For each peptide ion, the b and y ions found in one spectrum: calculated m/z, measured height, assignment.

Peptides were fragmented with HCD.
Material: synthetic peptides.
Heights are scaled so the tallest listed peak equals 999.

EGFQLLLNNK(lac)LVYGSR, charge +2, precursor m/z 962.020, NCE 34
175.119 = 382 y1; 187.071 = 155 b2; 262.151 = 59 y2; 319.172 = 325 y3; 334.140 = 78 b3; 462.198 = 170 b4;
482.236 = 457 y4; 575.282 = 132 b5; 581.304 = 265 y5; 694.388 = 153 y6; 894.504 = 110 y7; 1008.547 = 208 y8;
1122.590 = 864 y9; 1235.674 = 999 y10; 1348.758 = 770 y11; 1461.842 = 256 y12; 1589.901 = 67 y13

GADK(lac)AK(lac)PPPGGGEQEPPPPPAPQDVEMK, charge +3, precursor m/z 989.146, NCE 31
129.066 = 17 b2; 147.113 = 258 y1; 244.093 = 53 b3; 278.153 = 182 y2; 407.196 = 161 y3; 423.705 = 29 y7²⁺;
444.209 = 172 b4; 459.223 = 36 y8²⁺; 506.264 = 132 y4; 507.750 = 52 y9²⁺; 515.246 = 337 b5; 532.275 = 156 b10²⁺;
556.276 = 184 y10²⁺; 604.803 = 850 y11²⁺; 621.291 = 47 y5; 653.329 = 676 y12²⁺; 653.817 = 484 b13²⁺; 701.855 = 999 y13²⁺;
715.362 = 475 b6; 812.415 = 111 b7; 846.403 = 105 y7; 909.468 = 35 b8; 917.440 = 39 y8; 923.438 = 15 y17²⁺;
980.459 = 28 y19²⁺; 1006.520 = 38 b9; 1014.492 = 201 y9; 1028.986 = 76 y20²⁺; 1063.542 = 45 b10; 1077.512 = 309 y21²⁺;
1111.545 = 455 y10; 1126.039 = 256 y22²⁺; 1208.598 = 513 y11; 1305.651 = 217 y12; 1306.627 = 109 b13; 1402.703 = 257 y13;
1434.686 = 49 b14; 1454.705 = 17 y27²⁺; 1563.729 = 128 b15

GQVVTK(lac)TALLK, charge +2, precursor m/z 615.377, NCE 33
147.113 = 484 y1; 186.087 = 999 b2; 260.197 = 117 y2; 285.156 = 344 b3; 343.198 = 24 b6²⁺; 373.281 = 78 y3;
384.224 = 28 b4; 444.318 = 84 y4; 485.272 = 28 b5; 545.366 = 119 y5; 745.482 = 73 y6; 846.529 = 256 y7;
945.598 = 188 y8; 970.557 = 127 b9; 1044.666 = 43 y9

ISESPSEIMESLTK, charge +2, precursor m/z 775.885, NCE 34
147.113 = 122 y1; 201.123 = 297 b2; 248.160 = 141 y2; 330.166 = 99 b3; 361.245 = 46 y3; 417.198 = 62 b4;
448.277 = 226 y4; 514.251 = 83 b5; 567.789 = 340 y10²⁺; 577.319 = 140 y5; 611.305 = 98 y11²⁺; 708.360 = 349 y6;
821.444 = 263 y7; 950.486 = 183 y8; 974.450 = 33 b9; 1037.518 = 288 y9; 1134.571 = 999 y10; 1221.603 = 381 y11;
1350.646 = 173 y12; 1437.678 = 263 y13